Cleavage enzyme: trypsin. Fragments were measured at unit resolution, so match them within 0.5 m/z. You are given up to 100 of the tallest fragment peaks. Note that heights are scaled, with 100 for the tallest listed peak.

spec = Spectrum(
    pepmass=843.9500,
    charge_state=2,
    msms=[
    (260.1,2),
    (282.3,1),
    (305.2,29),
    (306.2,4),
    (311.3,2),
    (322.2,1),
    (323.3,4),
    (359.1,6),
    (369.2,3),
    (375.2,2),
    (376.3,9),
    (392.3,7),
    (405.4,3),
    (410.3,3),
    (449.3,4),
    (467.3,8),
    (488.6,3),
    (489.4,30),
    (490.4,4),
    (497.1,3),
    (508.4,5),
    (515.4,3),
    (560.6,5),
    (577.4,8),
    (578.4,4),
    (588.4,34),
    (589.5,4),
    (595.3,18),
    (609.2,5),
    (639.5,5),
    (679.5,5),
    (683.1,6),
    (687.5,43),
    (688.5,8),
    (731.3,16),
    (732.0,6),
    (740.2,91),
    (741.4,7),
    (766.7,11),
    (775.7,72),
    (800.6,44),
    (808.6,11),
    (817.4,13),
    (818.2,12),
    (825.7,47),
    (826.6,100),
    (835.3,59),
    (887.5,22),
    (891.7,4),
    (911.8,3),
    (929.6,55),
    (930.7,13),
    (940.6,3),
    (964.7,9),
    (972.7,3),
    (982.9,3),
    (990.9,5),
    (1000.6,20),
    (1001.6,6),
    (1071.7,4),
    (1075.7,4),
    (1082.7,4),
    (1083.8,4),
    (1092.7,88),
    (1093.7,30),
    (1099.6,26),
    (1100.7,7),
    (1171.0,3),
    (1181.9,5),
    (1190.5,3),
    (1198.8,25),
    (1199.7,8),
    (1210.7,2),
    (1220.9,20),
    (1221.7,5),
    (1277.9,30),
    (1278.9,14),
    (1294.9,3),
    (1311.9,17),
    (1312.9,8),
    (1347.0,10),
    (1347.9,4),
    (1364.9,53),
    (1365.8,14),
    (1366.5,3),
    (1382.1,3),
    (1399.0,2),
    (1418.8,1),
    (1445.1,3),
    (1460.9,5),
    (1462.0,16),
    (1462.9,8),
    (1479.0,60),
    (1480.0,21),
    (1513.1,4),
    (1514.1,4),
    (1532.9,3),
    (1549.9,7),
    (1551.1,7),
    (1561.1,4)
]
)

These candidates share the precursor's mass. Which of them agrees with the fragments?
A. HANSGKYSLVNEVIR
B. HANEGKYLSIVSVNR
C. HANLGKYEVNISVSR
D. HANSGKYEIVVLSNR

D - HANSGKYEIVVLSNR. Count of matched b and y ions: 16 for A, 14 for B, 9 for C and 27 for D.

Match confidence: 0.99
Ions assigned:
- y3, 376.3
- y4, 489.4
- y5, 588.4
- y6, 687.5
- y7, 800.6
- y8, 929.6
- y9, 1092.7
- y10, 1220.9
- y11, 1277.9
- y11++, 639.5
- y12, 1364.9
- y12++, 683.1
- y13, 1479.0
- y13++, 740.2
- y14, 1549.9
- y14++, 775.7
- b3, 323.3
- b4, 410.3
- b5, 467.3
- b6, 595.3
- b8, 887.5
- b9, 1000.6
- b10, 1099.6
- b11, 1198.8
- b12, 1311.9
- b13, 1399.0
- y9-NH3, 1075.7
- y13-H2O, 1460.9
- y13-NH3, 1462.0
- y14-NH3, 1532.9
- y14-H2O++, 766.7
- b3-H2O, 305.2
- b4-H2O, 392.3
- b5-H2O, 449.3
- b6-H2O, 577.4
- b10-NH3, 1082.7
- a9, 972.7
- a10, 1071.7
- precursor-H2O++, 835.3
- y4 isotope, 490.4
- y5 isotope, 589.5
- y6 isotope, 688.5
- y8 isotope, 930.7
- b9 isotope, 1001.6
- y9 isotope, 1093.7
- b10 isotope, 1100.7
- b11 isotope, 1199.7
- y10 isotope, 1221.7
- y11 isotope, 1278.9
- b12 isotope, 1312.9
- y12 isotope, 1365.8
- y13-NH3 isotope, 1462.9
- y13 isotope, 1480.0